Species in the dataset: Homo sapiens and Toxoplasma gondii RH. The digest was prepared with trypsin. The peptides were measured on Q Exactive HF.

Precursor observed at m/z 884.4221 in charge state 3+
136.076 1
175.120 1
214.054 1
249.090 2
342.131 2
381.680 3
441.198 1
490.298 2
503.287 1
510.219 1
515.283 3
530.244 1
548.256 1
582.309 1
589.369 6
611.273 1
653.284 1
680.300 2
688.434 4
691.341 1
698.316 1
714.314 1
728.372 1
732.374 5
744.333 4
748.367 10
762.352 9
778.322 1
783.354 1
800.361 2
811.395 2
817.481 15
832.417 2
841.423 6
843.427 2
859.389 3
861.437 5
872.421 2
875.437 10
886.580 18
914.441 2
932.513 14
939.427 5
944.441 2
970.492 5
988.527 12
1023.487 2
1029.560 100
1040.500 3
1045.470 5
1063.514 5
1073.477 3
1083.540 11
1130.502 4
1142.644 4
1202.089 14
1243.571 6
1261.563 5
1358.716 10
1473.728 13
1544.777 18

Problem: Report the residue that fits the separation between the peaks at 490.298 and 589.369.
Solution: The interval measures 99.071 and matches valine (V), residue mass 99.068.

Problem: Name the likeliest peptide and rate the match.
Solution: TM[Oxidation]MGLC[Carbamidomethyl]IFHADSEIPDEVVTTIR
Chance of being right: 0.98

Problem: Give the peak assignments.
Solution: y1 (175.120) | y4 (490.298) | y5 (589.369) | y6 (688.434) | y7 (817.481) | y8 (932.513) | y9 (1029.560) | y9++ (515.283) | y10 (1142.644) | y12 (1358.716) | y13 (1473.728) | y14 (1544.777) | y15++ (841.423) | y21++ (1202.089) | b2 (249.090) | y13-H2O++ (728.372) | y15-H2O++ (832.417) | internal PDE (342.131) | internal PDEV (441.198)